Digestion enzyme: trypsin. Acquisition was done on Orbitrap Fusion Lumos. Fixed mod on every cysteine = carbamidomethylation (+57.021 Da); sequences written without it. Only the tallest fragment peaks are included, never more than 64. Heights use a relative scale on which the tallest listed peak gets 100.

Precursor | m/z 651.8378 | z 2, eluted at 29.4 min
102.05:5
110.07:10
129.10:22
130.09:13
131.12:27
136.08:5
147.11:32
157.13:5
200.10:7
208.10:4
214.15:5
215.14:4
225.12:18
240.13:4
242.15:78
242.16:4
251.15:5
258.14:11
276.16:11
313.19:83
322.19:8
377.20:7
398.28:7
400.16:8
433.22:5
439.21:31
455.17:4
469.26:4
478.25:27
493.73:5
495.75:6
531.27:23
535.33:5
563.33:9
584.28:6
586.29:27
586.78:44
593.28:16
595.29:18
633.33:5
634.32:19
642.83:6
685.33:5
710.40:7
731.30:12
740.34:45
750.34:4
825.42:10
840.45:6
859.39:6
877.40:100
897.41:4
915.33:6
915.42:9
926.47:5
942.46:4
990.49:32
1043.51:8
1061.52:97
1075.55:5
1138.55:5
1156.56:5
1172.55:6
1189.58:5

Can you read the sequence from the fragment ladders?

With m/z 651.8378 and charge 2+, the precursor has a neutral mass of 1301.661 Da.

The y ions, taken from the C-terminus, build up from water plus a proton (19.018):
y1 147.11: +128.09 = K
y2 276.16: +129.05 = E
y3 377.20: +101.04 = T
y4 478.25: +101.05 = T
y5 593.28: +115.03 = D
y6 740.34: +147.06 = F
y7 877.40: +137.06 = H
y8 990.49: +113.09 = L/I
y9 1061.52: +71.03 = A
y10 1189.58: +128.06 = Q
End of the y ladder to MH+: 113.09 = L/I

The b series goes from the N-terminus, and its starting value is a proton (1.007):
b2 242.15: +241.14 = a gap (could be L/I + Q, in either order)
b3 313.19: +71.04 = A
b5 563.33: +250.14 = a gap (could be H + L/I, in either order)
b6 710.40: +147.07 = F
b7 825.42: +115.02 = D
b8 926.47: +101.05 = T
b10 1156.56: +230.09 = a gap (could be E + T, or M + V, in either order)
Taking water and the last b ion from MH+ leaves 128.10 = K

The matching peptide is IQAIHFDTTEK; 1301.662 Da is its calculated mass. The masses do not tell L from I, so that choice is not read from the ladders.

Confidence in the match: 0.99
Identified fragments:
y(1) +K 147.11
y(2) +E 276.16
y(3) +T 377.20
y(4) +T 478.25
y(5) +D 593.28
y(6) +F 740.34
y(7) +H 877.40
y(7)^2 439.21
y(8) +I 990.49
y(8)^2 495.75
y(9) +A 1061.52
y(9)^2 531.27
y(10) +Q 1189.58
y(10)^2 595.29
b(2) +IQ 242.15
b(3) +A 313.19
b(5) +IH 563.33
b(6) +F 710.40
b(7) +D 825.42
b(8) +T 926.47
b(10) +TE 1156.56
y(1)-H2O 129.10
y(1)-NH3 130.09
y(2)-H2O 258.14
y(7)-H2O 859.39
y(9)-H2O 1043.51
y(10)-NH3 1172.55
y(10)-H2O^2 586.29
y(10)-NH3^2 586.78
b(2)-NH3 225.12
b(10)-H2O 1138.55
a(2) 214.15
a(5) 535.33
p-H2O^2 642.83
internal-QA 200.10
internal-IH 251.15
internal-AIH 322.19
internal-HFD 400.16
internal-AIHF 469.26
Imm-E 102.05
Imm-H 110.07